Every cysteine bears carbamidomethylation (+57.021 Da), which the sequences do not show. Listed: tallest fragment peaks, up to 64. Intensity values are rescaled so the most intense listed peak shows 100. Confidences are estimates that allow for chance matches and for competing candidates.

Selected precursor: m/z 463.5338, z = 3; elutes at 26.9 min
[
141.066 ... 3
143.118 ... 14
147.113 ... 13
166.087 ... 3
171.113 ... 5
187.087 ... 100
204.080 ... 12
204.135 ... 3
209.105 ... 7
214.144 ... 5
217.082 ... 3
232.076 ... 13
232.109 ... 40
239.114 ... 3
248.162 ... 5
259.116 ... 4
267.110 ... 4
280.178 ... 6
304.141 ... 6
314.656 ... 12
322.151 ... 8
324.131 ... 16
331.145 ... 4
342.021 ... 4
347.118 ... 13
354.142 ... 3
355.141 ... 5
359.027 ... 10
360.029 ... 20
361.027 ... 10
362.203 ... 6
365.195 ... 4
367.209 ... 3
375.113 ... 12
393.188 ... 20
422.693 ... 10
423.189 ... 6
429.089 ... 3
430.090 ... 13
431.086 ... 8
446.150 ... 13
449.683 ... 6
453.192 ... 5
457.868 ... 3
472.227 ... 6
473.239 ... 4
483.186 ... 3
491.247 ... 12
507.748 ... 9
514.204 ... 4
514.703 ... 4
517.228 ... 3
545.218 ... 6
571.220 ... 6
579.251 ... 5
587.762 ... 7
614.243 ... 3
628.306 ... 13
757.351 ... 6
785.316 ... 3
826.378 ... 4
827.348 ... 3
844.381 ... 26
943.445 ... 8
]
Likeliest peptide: [Formyl]-WCAVSEHENTK (confidence 90%)
Calculated monoisotopic mass: 1387.5827 Da; Precursor mass error: -2.2 ppm; Share of listed intensity explained: 63%; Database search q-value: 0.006
Assignments: 143.118 internal AV-CO, 147.113 y1, 171.113 internal AV, 187.087 a1, 204.080 internal CA-CO, 217.082 internal SE, 232.076 internal CA, 239.114 internal EH-CO, 248.162 y2, 267.110 internal EH, 314.656 y5²⁺, 331.145 internal CAV, 347.118 a2, 354.142 internal SEH, 362.203 y3, 375.113 b2, 422.693 y7²⁺, 446.150 b3, 449.683 b7²⁺, 472.227 y8²⁺, 473.239 y4-H2O, 483.186 internal SEHE, 491.247 y4, 507.748 y9²⁺, 514.204 b8²⁺, 514.703 b8²⁺ 13C, 545.218 b4, 571.220 b9²⁺, 579.251 y10-NH3²⁺, 587.762 y10²⁺, 614.243 b5-H2O, 628.306 y5, 757.351 y6, 826.378 y7-H2O, 827.348 y7-NH3, 844.381 y7, 943.445 y8

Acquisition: Organism: Mus musculus. Experimental condition: genotype: wild type; material: platelet releasate; treatment: thrombin 0.5 U/ml; time: 5 min; sex: male. enzyme=trypsin. The instrument in this experiment was Q Exactive HF; ions were fragmented by HCD.